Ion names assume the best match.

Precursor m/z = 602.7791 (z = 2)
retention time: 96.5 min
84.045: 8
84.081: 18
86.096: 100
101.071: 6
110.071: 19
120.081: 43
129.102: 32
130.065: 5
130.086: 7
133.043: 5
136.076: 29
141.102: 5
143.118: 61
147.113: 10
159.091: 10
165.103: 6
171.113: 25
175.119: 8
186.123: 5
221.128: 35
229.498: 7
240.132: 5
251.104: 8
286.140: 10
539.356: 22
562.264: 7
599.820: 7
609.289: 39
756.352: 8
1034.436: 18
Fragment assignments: 147.113 y1 | 609.289 y5 | 756.352 y6 | 1034.436 y8 | 171.113 b2 | 286.140 b3 | 129.102 y1-H2O | 130.086 y1-NH3 | 143.118 a2 | 251.104 internal-YS | 84.081 immonium K-NH3 | 86.096 immonium L/I | 120.081 immonium F | 136.076 immonium Y
Assignment: GIDYFPYSDK (confidence 0.99)
Modifications: none; Elemental formula: C57H77N11O18; Calculated monoisotopic mass: 1203.5448 Da; Precursor mass error: -1.0 ppm; Explained intensity: 72%; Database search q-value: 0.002; Source protein: Acetylcholine receptor subunit alpha-type des-2 (des-2, O76554); Protein's organism: Caenorhabditis elegans; Measured neutral mass: 1203.544 Da; Order not fixed by the main ion series: G1-I2, P6-D9

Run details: organism=Caenorhabditis elegans. Conditions of this sample: material: whole animals, neuronal proteins labelled by TurboID; genotype: pan-neuronal pkc-1(A160E) gain of function; pan-neuronal TurboID; time: young adult; extract: streptavidin-enriched proteins, total peptides. Proteins were digested with trypsin. Spectra from Q Exactive HF, fragmentation method HCD.